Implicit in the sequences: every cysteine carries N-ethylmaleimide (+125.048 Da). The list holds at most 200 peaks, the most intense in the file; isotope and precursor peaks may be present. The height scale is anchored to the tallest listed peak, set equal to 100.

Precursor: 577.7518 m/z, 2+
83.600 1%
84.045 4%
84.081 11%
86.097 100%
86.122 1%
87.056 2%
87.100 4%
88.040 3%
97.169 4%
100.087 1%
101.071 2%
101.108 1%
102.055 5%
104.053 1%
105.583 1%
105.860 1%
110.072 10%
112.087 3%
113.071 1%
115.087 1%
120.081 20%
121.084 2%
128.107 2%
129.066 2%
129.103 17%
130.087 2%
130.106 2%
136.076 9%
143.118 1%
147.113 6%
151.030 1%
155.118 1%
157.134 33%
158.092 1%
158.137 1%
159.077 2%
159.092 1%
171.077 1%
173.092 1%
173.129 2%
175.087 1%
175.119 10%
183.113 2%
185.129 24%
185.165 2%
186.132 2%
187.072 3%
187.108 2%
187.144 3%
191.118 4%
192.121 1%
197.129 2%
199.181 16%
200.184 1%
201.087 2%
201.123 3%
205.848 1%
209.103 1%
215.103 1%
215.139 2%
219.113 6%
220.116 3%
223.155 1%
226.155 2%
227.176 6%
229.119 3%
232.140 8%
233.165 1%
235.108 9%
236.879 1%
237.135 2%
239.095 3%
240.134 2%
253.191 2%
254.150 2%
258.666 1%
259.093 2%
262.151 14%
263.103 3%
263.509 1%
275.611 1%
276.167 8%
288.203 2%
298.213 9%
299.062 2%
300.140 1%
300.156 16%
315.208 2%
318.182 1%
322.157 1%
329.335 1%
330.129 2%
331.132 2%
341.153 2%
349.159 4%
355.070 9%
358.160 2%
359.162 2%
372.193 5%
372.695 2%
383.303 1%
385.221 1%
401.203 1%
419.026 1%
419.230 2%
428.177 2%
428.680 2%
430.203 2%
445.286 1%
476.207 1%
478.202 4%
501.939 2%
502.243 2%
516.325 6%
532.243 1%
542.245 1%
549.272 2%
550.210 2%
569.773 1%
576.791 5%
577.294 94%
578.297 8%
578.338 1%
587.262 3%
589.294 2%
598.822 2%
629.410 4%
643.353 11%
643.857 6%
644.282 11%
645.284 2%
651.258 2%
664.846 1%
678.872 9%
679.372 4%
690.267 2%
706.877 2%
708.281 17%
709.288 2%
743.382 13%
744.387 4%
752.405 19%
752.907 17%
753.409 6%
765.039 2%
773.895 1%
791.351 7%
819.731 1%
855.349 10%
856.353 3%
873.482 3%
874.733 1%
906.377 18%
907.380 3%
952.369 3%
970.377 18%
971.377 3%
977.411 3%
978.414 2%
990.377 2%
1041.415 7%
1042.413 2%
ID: LADFGTCM(ox)R, 0.99
Mods: oxidation on M8
Chemical formula: C48H75N13O16S2
Mass error: -0.5 ppm
Bond coverage: 8 of 8
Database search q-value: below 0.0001
Species: Drosophila melanogaster
Observed mass: 1153.489 Da
Stretches of unproven order: none
Peaks accounted for: 86.097: immonium L/I, 157.134: a2+, 185.129: b2+, 120.081: immonium F, 970.377: y7+, 906.377: y7-CH4SO+, 708.281: y5+, 300.156: b3+, 644.282: y5-CH4SO+, 175.119: y1+, 855.349: y6+, 235.108: internal DF-CO, 791.351: y6-CH4SO+, 1041.415: y8+, 87.100: immonium L/I iso1, 971.377: y7+ iso1, 907.380: y7-CH4SO+ iso1, 88.040: immonium D, 187.072: internal AD, 587.262: y4-CH4SO+, 977.411: y8-CH4SO+, 263.103: internal DF, 856.353: y6+ iso1, 112.087: immonium R-NH3, 952.369: y7-H2O+, 978.414: y8-CH4SO+ iso1, 651.258: y4+, 550.210: y3+, 1042.413: y8+ iso1, 428.177: y6++, 428.680: y6++ iso1, 121.084: immonium F iso1, 709.288: y5+ iso1, 159.077: internal GT, 690.267: y5-H2O+, 645.284: y5-CH4SO+ iso1, 186.132: b2+ iso1, 104.053: immonium M, 158.137: a2+ iso1, 158.092: y1-NH3+, 322.157: y2+

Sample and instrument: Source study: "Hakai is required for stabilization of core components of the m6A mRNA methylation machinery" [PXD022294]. The sample was taken from Drosophila melanogaster. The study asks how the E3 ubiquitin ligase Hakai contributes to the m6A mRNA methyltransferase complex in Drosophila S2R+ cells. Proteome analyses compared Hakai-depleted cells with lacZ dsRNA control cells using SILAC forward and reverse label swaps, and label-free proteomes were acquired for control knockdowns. Sample details: strain: S2R+; material: cells; genotype: control knockdown (lacZ dsRNA). Peptides were generated by digestion with trypsin. Measured on Q Exactive Plus (HCD).